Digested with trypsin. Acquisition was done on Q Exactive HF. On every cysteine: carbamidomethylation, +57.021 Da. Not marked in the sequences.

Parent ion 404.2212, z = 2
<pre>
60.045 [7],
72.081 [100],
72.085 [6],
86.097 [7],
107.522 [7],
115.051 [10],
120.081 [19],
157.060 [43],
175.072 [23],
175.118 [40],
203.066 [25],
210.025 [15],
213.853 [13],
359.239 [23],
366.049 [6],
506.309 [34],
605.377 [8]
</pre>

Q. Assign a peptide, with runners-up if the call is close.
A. SDVFALR, almost certain

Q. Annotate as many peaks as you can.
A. 72.081 imm V; 175.118 y1; 506.309 y4; 203.066 b2; 359.239 y3; 175.072 a2; 120.081 imm F; 605.377 y5; 60.045 a1; 86.097 imm L/I

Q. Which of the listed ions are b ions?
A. b2.

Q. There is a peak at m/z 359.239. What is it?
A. The ion at m/z 359.239 is y3, corresponding to the last 3 residues (ALR), charge 1+.

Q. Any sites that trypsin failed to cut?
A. Zero.